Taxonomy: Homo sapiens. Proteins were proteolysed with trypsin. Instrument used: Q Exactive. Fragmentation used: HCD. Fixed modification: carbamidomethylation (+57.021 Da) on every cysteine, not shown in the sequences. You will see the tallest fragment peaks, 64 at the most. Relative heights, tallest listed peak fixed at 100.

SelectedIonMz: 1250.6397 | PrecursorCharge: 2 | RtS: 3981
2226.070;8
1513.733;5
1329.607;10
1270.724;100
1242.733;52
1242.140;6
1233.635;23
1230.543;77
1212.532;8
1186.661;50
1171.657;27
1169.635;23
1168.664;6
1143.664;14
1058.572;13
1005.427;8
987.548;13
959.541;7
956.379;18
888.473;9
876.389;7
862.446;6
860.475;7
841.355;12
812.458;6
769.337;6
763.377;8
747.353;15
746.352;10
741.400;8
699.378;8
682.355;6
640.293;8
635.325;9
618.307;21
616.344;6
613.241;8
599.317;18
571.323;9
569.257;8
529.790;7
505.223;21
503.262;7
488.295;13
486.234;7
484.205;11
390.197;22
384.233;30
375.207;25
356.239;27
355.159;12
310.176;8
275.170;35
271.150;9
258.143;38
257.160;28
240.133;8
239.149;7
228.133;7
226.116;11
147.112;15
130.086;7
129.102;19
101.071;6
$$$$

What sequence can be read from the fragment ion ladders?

Precursor m/z 1250.6397, charge 2+, neutral mass 2499.265 Da.

y ladder from the C-terminus, baseline water + proton = 19.018:
y1 147.112: +128.094 = K
y2 275.170: +128.058 = Q
y3 390.197: +115.027 = D
y4 505.223: +115.026 = D
y5 618.307: +113.084 = L/I
y6 747.353: +129.046 = E
y7 876.389: +129.036 = E
y8 1005.427: +129.038 = E
y10 1230.543: +225.116 = perhaps P + Q (order unknown)
y11 1329.607: +99.064 = V
y13 1513.733: +184.126 = perhaps A + L/I (order unknown)
How far from the last y ion to MH+? 986.54 = an unread stretch

b ions, from the N-terminus, starting at a proton (1.007):
b2 271.150: +270.143 = perhaps N + R (order unknown)
b3 384.233: +113.083 = L/I
b ion 741.400: +357.167 = an unread stretch
b ion 888.473: +147.073 = F
b ion 1058.572: +170.099 = perhaps A + V, or G + L/I (order unknown)
b ion 1171.657: +113.085 = L/I
b ion 1270.724: +99.067 = V

Joining the ladders at b 888.473 and y 1513.733: 99.07 = V
Joining the ladders at b 1058.572 and y 1513.733: 71.03 = A

Combined: [270.143]L[357.167]FVALV[225.116]EEELDDQK. These steps give only the mass of each gap. Any L could be I.

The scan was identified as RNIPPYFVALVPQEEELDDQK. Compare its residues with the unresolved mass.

RN weighs 270.144, for the gap of 270.143.
PPY weighs 357.169, for the gap of 357.167.
PQ weighs 225.111, for the gap of 225.116.
Total: 2499.265 Da calculated, 2499.265 Da from the precursor.

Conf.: 0.99
Assigned peaks:
Imm-Q: 101.071
y1-H2O: 129.102
y1-NH3: 130.086
y1: 147.112
PQ internal: 226.116
NI internal: 228.133
y2-H2O: 257.160
y2-NH3: 258.143
b2: 271.150
y2: 275.170
PQE internal: 355.159
a3: 356.239
b3: 384.233
y3: 390.197
PQEE internal: 484.205
y4: 505.223
PQEEE internal: 613.241
y5: 618.307
b6: 741.400
y6: 747.353
a7: 860.475
y7: 876.389
b7: 888.473
y8: 1005.427
b9: 1058.572
a10: 1143.664
b10: 1171.657
y10-H2O: 1212.532
y10: 1230.543
a11: 1242.733
b11: 1270.724
y11: 1329.607
y13: 1513.733